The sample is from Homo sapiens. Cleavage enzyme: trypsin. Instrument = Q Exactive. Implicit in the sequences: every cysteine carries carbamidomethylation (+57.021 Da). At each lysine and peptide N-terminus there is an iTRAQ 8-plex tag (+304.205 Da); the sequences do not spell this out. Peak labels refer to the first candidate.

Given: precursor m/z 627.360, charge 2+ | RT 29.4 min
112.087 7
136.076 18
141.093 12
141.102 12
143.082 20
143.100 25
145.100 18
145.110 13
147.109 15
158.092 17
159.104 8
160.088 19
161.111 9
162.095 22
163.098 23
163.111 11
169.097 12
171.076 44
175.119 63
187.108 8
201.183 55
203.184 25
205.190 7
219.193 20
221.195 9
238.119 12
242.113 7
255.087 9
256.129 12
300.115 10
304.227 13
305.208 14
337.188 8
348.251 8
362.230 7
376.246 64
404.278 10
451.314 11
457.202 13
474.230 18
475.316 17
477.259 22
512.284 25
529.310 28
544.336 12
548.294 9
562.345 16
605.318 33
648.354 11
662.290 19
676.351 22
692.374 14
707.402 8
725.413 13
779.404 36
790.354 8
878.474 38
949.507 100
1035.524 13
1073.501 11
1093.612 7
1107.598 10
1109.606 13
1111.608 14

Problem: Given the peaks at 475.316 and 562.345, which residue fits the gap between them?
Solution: The distance between the peaks is 87.029, which fits the residue mass of serine (S), 87.032.

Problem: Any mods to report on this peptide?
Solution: The answer is no.

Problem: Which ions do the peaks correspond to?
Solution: y1+ (175.119), y5+ (529.310), y6+ (692.374), y7+ (779.404), y8+ (878.474), b1+ (376.246), b2+ (475.316), b3+ (562.345), b4+ (725.413), y1-NH3+ (158.092), y5-NH3+ (512.284), b3-H2O+ (544.336), b4-H2O+ (707.402), a1+ (348.251), internal PAS-H2O (238.119), internal PAS (256.129), immonium R-NH3 (112.087), immonium Y (136.076)

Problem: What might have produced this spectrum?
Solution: AVSYPASVR
Confidence in the match: 99%

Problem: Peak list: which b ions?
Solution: b1, b2, b3 and b4.

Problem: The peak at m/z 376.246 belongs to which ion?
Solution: m/z 376.246 is assigned as b1+, that is, the first residue (A), charge 1+.

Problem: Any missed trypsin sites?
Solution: The peptide contains none.